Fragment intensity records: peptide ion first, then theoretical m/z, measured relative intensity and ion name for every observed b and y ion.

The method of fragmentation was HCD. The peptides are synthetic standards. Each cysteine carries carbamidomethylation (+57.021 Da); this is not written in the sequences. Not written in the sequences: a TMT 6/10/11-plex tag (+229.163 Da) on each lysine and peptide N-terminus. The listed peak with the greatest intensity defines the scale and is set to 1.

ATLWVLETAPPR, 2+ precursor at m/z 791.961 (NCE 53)
175.119 / 0.51 (y1)
272.172 / 0.26 (y2)
301.207 / 0.84 (b1)
369.224 / 0.27 (y3)
402.255 / 1.00 (b2)
440.262 / 0.12 (y4)
515.339 / 0.84 (b3)
541.309 / 0.07 (y5)
670.352 / 0.01 (y6)
701.418 / 0.48 (b4)
783.436 / 0.01 (y7)
800.487 / 0.18 (b5)
882.504 / 0.01 (y8)
913.571 / 0.03 (b6)

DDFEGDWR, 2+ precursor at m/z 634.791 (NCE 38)
175.119 / 0.14 (y1)
345.197 / 0.07 (b1)
361.198 / 1.00 (y2)
460.224 / 0.18 (b2)
533.247 / 0.03 (y4)
607.292 / 0.04 (b3)
736.335 / 0.05 (b4)
793.357 / 0.03 (b5)
809.358 / 0.04 (y6)
908.383 / 0.23 (b6)
924.385 / 0.02 (y7)

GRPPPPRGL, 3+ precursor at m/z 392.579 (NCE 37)
132.102 / 0.13 (y1)
189.123 / 0.10 (y2)
222.150 / 0.73 (b2++)
270.169 / 0.05 (y5++)
270.676 / 0.40 (b3++)
287.192 / 0.13 (b1)
318.695 / 0.24 (y6++)
319.203 / 0.56 (b4++)
345.224 / 0.05 (y3)
367.221 / 0.14 (y7++)
367.729 / 0.25 (b5++)
416.256 / 0.06 (b6++)
442.277 / 0.59 (y4)
443.293 / 0.21 (b2)
539.330 / 1.00 (y5)
636.383 / 0.59 (y6)
637.398 / 0.11 (b4)
733.436 / 0.56 (y7)